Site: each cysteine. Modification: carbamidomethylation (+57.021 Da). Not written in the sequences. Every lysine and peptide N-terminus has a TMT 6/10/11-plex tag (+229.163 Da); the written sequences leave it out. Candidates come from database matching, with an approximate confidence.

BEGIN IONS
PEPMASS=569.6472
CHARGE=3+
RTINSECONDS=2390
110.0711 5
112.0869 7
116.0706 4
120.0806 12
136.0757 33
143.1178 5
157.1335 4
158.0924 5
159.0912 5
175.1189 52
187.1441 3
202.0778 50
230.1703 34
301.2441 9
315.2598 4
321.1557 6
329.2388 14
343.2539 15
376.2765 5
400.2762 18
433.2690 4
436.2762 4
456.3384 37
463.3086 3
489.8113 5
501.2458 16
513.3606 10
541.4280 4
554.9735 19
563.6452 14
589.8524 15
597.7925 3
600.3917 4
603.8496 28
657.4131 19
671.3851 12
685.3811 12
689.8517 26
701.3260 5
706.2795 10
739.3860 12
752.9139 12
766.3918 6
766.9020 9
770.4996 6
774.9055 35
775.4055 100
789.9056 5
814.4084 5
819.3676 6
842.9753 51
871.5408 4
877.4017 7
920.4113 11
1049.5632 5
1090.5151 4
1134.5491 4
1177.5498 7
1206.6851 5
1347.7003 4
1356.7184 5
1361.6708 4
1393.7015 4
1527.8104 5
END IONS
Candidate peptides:
- VALSGLTLAEYYR + a sodium ion in place of a proton (+21.982 Da) (site open)	90%
Ion assignments:
imm(R-NH3): 112.0869
imm(Y): 136.0757
y1-NH3: 158.0924
y1: 175.1189
whole tag: 230.1703
a1: 301.2441
y2-NH3: 321.1557
b1: 329.2388
b2: 400.2762
y3: 501.2458
b3: 513.3606
p-H2O^3: 563.6452
y10^2: 597.7925
b4: 600.3917
b5: 657.4131
y12^2: 689.8517
y5-NH3: 706.2795
b6: 770.4996
y6-NH3: 819.3676
b7: 871.5408
y7-NH3: 920.4113
y9-NH3: 1090.5151
y10-NH3: 1177.5498
b10: 1206.6851
y12-NH3: 1361.6708

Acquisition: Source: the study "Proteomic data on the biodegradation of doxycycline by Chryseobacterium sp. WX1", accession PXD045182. The sample originates from Chryseobacterium sp. P567. Sample conditions: strain: WX1; material: cells; time: 24 h; medium: doxycycline degradation medium. The digesting enzyme was trypsin. The instrument in this experiment was Orbitrap Exploris 480; ions were fragmented by HCD.